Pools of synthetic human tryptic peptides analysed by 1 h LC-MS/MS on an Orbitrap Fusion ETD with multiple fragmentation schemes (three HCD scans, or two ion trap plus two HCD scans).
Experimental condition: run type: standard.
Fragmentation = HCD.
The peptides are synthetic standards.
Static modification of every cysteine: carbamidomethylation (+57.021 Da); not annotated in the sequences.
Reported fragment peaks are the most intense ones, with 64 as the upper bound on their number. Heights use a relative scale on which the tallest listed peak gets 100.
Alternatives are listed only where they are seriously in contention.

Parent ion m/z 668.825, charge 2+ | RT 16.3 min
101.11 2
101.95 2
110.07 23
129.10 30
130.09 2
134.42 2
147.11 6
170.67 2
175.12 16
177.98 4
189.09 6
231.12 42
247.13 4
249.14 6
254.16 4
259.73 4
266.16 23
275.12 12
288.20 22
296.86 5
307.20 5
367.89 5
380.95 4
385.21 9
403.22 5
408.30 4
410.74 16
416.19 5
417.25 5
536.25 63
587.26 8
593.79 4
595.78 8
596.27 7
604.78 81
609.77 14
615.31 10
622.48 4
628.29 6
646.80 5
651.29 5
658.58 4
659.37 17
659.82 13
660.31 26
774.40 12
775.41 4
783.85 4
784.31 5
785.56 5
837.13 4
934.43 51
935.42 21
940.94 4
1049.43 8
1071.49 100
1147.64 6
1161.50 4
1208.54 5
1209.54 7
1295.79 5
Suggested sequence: KHHCDLEELR, 99%
Modified residues: only the fixed ones
Share of listed intensity explained: 66%
Bonds covered: 8 of 9
Neutral mass: 1335.635 Da
Order taken from the database: L6-E7
Peak labels:
101.11 2 a1
101.95 2 ?
110.07 23 immonium H
129.10 30 ?
130.09 2 ?
134.42 2 ?
147.11 6 ?
170.67 2 ?
175.12 16 y1
177.98 4 ?
189.09 6 ?
231.12 42 ?
247.13 4 internal-HH-CO
249.14 6 b2-NH3
254.16 4 ?
259.73 4 ?
266.16 23 b2
275.12 12 internal-HH
288.20 22 y2
296.86 5 ?
307.20 5 ?
367.89 5 ?
380.95 4 ?
385.21 9 b3-H2O
403.22 5 b3
408.30 4 ?
410.74 16 ?
416.19 5 ?
417.25 5 y3
536.25 63 y8²⁺
587.26 8 ?
593.79 4 ?
595.78 8 y9-H2O²⁺
596.27 7 y9-NH3²⁺
604.78 81 y9²⁺
609.77 14 ?
615.31 10 ?
622.48 4 ?
628.29 6 ?
646.80 5 ?
651.29 5 ?
658.58 4 ?
659.37 17 y5
659.82 13 precursor-H2O²⁺
660.31 26 precursor-NH3²⁺
774.40 12 y6
775.41 4 ?
783.85 4 ?
784.31 5 ?
785.56 5 ?
837.13 4 ?
934.43 51 y7
935.42 21 ?
940.94 4 ?
1049.43 8 b8
1071.49 100 y8
1147.64 6 ?
1161.50 4 ?
1208.54 5 y9
1209.54 7 y9 M+1
1295.79 5 ?